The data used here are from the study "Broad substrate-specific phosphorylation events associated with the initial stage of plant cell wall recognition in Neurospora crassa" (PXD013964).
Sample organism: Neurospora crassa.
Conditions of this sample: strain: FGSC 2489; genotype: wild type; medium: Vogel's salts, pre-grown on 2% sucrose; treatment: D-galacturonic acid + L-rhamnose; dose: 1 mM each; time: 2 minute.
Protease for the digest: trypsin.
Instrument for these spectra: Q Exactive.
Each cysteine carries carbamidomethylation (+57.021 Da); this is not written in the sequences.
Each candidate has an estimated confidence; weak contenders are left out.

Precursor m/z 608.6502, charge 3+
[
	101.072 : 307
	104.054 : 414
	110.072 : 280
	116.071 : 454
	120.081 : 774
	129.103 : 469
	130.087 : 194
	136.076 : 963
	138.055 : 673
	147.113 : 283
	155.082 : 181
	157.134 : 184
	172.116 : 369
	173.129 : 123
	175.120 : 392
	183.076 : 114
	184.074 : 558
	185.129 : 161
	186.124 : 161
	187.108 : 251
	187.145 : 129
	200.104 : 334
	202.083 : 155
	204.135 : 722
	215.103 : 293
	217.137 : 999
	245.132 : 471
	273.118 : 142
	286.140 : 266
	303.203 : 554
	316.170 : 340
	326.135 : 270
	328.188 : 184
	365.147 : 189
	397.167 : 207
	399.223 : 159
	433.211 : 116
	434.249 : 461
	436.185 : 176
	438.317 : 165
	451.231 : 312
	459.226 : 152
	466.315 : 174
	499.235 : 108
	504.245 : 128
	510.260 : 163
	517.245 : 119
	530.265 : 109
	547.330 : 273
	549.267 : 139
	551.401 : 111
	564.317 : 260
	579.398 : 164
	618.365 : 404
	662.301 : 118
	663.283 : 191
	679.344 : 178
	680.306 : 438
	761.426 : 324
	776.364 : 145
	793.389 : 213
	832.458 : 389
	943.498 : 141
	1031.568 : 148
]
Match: MLASNYLAQAE(me)ALMVGK
Est. probability: 0.90
Modifications: methylation on E11
Explained intensity: 69%
Protein match: Glucose-6-phosphate isomerase (pgi-1, Q7S986)
Position in protein: 436-452
Taxon: Neurospora crassa
Observed mass: 1822.929 Da
Order not shown by the fragments: M1-L2, S4-N5, A8-Q9
Peak annotations: 147.11 y1, 204.14 y2, 303.20 y3, 434.25 y4, 547.33 y5, 618.37 y6, 761.43 y7, 832.46 y8, 1031.57 y10, 245.13 b2, 316.17 b3, 517.25 b5, 680.31 b6, 793.39 b7, 129.10 y1-H2O, 130.09 y1-NH3, 186.12 y2-H2O, 187.11 y2-NH3, 943.50 y9-NH3, 564.32 y11-NH3^2, 499.24 b5-H2O, 662.30 b6-H2O, 663.28 b6-NH3, 776.36 b7-NH3, 217.14 a2, 157.13 internal LA-CO, 184.07 internal SN-H2O, 185.13 internal LA, 200.10 internal AQ, 202.08 internal SN, 215.10 internal AE(me), 273.12 internal ASN, 286.14 internal AE(me)A, 328.19 internal E(me)AL, 365.15 internal SNY, 399.22 internal AE(me)AL, 436.19 internal ASNY, 459.23 internal E(me)ALM, 101.07 imm Q, 104.05 imm M, 136.08 imm Y